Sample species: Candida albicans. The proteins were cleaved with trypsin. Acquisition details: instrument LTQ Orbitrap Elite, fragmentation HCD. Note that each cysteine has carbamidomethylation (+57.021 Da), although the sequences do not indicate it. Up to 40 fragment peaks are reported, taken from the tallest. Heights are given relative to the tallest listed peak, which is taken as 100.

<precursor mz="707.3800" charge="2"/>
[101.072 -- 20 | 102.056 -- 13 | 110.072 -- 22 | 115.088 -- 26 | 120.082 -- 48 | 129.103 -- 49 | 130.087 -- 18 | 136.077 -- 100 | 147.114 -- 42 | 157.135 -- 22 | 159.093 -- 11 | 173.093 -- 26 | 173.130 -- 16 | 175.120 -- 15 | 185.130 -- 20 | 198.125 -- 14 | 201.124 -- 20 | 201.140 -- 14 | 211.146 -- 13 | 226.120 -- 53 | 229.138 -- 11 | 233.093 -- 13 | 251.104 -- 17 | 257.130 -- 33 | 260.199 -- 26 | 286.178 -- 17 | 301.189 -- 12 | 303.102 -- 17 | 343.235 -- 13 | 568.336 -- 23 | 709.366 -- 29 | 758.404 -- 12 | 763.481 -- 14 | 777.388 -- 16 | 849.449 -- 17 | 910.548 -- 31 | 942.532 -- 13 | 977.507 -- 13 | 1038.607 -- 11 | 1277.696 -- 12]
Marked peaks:
* 101.072 = Q immonium
* 120.082 = F immonium
* 129.103 = y1-H2O
* 130.087 = y1-NH3
* 136.077 = Y immonium
* 147.114 = y1
* 251.104 = a2
* 260.199 = y2
* 568.336 = y9^2
* 763.481 = y6
* 910.548 = y7
* 1038.607 = y8
Interpretation: YDPQFYQIVLK
Conf.: very high, 99%
Modifications: none
Theoretical neutral mass: 1412.7340 Da
Precursor mass error: +8.1 ppm
Bonds covered: 6 of 10
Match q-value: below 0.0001
Protein: ATP-binding cassette glutathione S-conjugate transporter (YCF1, A0A1D8PR42)
Residues: 746-756